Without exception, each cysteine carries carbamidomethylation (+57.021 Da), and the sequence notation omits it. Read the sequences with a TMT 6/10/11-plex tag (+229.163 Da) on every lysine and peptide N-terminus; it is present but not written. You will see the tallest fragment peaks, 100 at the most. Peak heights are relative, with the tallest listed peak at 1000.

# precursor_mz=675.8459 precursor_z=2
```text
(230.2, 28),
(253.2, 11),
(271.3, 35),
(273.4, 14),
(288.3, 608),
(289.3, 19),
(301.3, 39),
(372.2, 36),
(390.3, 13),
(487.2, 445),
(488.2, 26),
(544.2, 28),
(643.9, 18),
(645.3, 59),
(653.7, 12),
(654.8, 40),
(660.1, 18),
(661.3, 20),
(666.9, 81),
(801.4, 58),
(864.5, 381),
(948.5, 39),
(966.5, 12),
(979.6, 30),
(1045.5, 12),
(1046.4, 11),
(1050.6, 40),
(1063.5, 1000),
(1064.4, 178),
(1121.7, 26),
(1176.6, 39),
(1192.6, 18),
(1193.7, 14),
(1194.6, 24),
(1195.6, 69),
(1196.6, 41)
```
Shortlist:
- AADGEQFDLR [very high, 99%]
Mods: only the fixed ones
Explained intensity: 88%
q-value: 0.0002
Protein match: DNA-directed RNA polymerase subunit (PAPYR_1390, A0ABQ8USU9)
Position in protein: 419-428
Species: Paratrimastix pyriformis
Observed mass: 1349.677 Da
Residues the ladder does not order: E5-Q6
Identified fragments: y2-NH3 (271.3), y2 (288.3), b1 (301.3), b2 (372.2), b3 (487.2), b3 isotope (488.2), b4 (544.2), a5 (645.3), parent-H2O^2+ (666.9), b6 (801.4), y7 (864.5), b7 (948.5), y8 (979.6), b8-H2O (1045.5), y9 (1050.6), b8 (1063.5), b8 isotope (1064.4), b9 (1176.6)

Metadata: Organism: Paratrimastix pyriformis. Sample conditions: material: cells; tmt channels: differential centrifugation subcellular fractions (LOPIT). Protease used: trypsin. Peptides were fragmented with CID and the spectra were recorded on Orbitrap Fusion. Fragment tolerance: 0.5 m/z.